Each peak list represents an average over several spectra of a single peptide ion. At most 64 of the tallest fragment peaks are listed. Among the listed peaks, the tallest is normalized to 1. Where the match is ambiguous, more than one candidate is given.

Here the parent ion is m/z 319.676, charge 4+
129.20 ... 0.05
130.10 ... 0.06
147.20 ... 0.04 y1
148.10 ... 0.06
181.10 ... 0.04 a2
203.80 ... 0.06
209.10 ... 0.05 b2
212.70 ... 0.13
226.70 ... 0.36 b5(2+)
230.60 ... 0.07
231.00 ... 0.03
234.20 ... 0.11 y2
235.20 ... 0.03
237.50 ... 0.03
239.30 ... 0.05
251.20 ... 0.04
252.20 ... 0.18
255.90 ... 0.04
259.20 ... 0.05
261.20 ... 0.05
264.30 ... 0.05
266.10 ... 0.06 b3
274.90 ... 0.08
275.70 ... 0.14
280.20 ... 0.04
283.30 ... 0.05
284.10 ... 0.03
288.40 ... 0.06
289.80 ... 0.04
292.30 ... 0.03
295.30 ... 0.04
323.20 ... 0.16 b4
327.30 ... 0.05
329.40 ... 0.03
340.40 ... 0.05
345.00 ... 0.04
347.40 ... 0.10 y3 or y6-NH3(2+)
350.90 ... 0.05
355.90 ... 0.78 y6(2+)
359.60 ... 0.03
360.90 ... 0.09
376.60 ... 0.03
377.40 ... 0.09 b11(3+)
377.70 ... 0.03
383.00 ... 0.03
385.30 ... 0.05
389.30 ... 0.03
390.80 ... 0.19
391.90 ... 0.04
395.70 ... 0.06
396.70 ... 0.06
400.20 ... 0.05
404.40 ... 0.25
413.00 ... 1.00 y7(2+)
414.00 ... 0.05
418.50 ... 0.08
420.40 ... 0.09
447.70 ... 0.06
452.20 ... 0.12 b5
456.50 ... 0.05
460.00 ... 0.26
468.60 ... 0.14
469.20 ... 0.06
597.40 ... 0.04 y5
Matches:
* AHGGENIHIISK (99%)
Chemical formula: C55H90N18O17; Share of listed intensity explained: 46%; Backbone bonds with an ion: 8 of 11

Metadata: Species sampled: Escherichia coli. Fragmentation used: CID. Fragment m/z values are accurate only to about 0.5.